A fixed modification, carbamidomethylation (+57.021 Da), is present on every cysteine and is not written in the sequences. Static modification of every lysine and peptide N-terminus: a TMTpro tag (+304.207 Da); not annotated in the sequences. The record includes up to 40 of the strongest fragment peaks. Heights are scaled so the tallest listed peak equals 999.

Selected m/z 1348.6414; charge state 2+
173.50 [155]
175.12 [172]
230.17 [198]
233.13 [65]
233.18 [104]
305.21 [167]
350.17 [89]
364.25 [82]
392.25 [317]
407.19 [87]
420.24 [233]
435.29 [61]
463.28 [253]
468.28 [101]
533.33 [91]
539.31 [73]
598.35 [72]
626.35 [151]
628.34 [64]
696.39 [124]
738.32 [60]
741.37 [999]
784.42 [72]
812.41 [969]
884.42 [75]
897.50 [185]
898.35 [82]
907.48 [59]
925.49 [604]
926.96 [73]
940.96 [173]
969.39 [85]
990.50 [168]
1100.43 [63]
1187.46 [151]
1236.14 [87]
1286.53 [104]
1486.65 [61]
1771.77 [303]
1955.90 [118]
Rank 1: SAYDALPSTTVVSMACCASGSTR
Estimated confidence: 99%
Modified residues: only the fixed ones; Molecular formula: C104[13C]7H183N29[15N]2O40S3; Calculated mass: 2695.2576 Da; Mass error: +3.9 ppm; Bond coverage: 14 of 22; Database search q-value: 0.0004; Protein match: Glycogen debranching enzyme (Agl, A6HVA9); Residues: 636-658; Taxon: Rattus norvegicus; Order not shown by the fragments: P7-T9, T10-V11, C17-T22
Identified fragments:
173.50 [155] [unassigned]
175.12 [172] [y1]
230.17 [198] [unassigned]
233.13 [65] [unassigned]
233.18 [104] [unassigned]
305.21 [167] [whole tag]
350.17 [89] [unassigned]
364.25 [82] [a1]
392.25 [317] [b1]
407.19 [87] [unassigned]
420.24 [233] [unassigned]
435.29 [61] [a2]
463.28 [253] [b2]
468.28 [101] [unassigned]
533.33 [91] [unassigned]
539.31 [73] [unassigned]
598.35 [72] [a3]
626.35 [151] [b3]
628.34 [64] [unassigned]
696.39 [124] [unassigned]
738.32 [60] [y7]
741.37 [999] [b4]
784.42 [72] [a5]
812.41 [969] [b5]
884.42 [75] [unassigned]
897.50 [185] [a6]
898.35 [82] [y8]
907.48 [59] [b6-H2O]
925.49 [604] [b6]
926.96 [73] [unassigned]
940.96 [173] [unassigned]
969.39 [85] [y9]
990.50 [168] [unassigned]
1100.43 [63] [y10]
1187.46 [151] [y11]
1236.14 [87] [unassigned]
1286.53 [104] [y12]
1486.65 [61] [y14]
1771.77 [303] [y17]
1955.90 [118] [y19]

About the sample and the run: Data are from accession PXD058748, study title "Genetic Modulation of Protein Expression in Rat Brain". The origin of the sample is Rattus norvegicus. Conditions of this sample: material: whole brain. Protease: trypsin. Instrument used: Orbitrap Fusion. Fragmentation used: HCD.